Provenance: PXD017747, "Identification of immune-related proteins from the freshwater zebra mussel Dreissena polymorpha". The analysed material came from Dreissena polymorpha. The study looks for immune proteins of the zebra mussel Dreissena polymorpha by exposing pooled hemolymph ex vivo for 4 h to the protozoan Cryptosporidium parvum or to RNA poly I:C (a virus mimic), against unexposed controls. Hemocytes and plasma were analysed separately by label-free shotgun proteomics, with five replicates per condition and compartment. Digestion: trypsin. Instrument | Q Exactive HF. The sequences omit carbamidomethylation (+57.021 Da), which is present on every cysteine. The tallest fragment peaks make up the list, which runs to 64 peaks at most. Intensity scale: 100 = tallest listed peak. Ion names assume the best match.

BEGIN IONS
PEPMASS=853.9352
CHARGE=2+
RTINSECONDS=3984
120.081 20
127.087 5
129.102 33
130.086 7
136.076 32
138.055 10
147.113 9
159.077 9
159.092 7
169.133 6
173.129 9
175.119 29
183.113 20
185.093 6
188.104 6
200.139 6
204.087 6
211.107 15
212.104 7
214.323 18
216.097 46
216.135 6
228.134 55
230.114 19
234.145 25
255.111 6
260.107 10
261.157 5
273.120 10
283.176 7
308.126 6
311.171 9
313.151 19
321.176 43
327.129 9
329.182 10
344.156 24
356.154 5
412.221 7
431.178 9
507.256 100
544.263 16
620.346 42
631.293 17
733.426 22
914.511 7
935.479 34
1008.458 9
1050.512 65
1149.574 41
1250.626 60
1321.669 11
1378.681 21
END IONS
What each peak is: 147.113 (y1 +K), 234.145 (y2 +S), 321.176 (y3 +S), 507.256 (y4 +W), 620.346 (y5 +I), 733.426 (y6 +I), 935.479 (y8 +SD), 1050.512 (y9 +D), 1149.574 (y10 +V), 1250.626 (y11 +T), 1321.669 (y12 +A), 1378.681 (y13 +G), 228.134 (b2 +IN), 329.182 (b3 +T), 129.102 (y1-H2O), 130.086 (y1-NH3), 216.135 (y2-H2O), 211.107 (b2-NH3), 311.171 (b3-H2O), 200.139 (a2), 159.077 (TG internal), 188.104 (NT-CO internal), 212.104 (TGA-H2O internal), 216.097 (NT internal), 230.114 (TGA internal), 273.120 (NTG internal), 344.156 (NTGA internal), 431.178 (DSDI internal), 159.092 (imm. W)
Proposed sequence: INTGATVDSDIIWSSK (very high)
PTMs: none
Calculated mass: 1705.8523 Da
Taxon: Dreissena polymorpha
Precursor neutral mass: 1705.856 Da
Stretches of unproven order: I1-N2, S9-D10